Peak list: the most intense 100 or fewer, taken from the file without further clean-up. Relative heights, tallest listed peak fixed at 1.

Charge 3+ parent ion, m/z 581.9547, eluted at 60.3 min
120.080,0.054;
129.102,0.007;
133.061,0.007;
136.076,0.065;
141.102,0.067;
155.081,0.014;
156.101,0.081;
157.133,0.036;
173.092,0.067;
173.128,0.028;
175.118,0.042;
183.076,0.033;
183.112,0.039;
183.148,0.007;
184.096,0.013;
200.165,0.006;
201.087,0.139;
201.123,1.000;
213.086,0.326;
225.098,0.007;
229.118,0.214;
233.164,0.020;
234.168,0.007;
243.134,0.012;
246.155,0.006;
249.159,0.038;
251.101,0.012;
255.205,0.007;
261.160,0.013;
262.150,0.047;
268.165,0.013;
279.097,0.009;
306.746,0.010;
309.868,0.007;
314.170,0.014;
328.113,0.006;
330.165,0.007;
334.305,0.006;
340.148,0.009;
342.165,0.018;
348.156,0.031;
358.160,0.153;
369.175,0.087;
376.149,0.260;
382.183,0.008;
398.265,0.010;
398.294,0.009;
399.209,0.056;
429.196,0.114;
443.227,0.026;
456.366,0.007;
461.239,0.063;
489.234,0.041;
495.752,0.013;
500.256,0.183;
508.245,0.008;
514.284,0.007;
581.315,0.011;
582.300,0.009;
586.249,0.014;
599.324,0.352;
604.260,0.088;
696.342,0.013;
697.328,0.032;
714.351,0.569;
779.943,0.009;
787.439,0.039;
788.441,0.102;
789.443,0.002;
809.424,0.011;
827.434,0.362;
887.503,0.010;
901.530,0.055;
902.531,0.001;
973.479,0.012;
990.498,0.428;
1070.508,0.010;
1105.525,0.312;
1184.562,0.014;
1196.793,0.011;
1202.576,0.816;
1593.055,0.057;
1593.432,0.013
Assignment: DIEAIPDYIDVTHSR
Confidence: confident, 99%
Not ruled out: none close
PTMs: none; Chemical formula: C76H118N20O27; Monoisotopic mass: 1742.8475 Da; Precursor mass error: -3.0 ppm; Intensity explained: 84%; Cleavages seen: 13 of 14; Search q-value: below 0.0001
Annotation:
136.076  imm. Y
173.092  int EA-CO
175.118  y1
183.076  int EA-H2O
201.087  int EA
201.123  a2
213.086  int PD
225.098  int HS
229.118  b2
243.134  int IE
251.101  int DY-CO
262.150  y2
279.097  int DY
314.170  int IEA
330.165  a3
340.148  b3-H2O
358.160  b3
376.149  int PDY
382.183  y3-NH3
399.209  y3
429.196  b4
489.234  int IPDY
495.752  y8^2
500.256  y4
599.324  y5
604.260  int PDYID
696.342  y6-H2O
697.328  y6-NH3
714.351  y6
809.424  y7-H2O
827.434  y7
973.479  y8-NH3
990.498  y8
1105.525  y9
1184.562  y10-H2O
1202.576  y10

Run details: The origin of the sample is Schistosoma mansoni. Experimental condition: material: esophageal fragment of adult worm; time: adult, 45 days after mouse infection. Proteins were digested with trypsin. Source instrument: Q Exactive HF.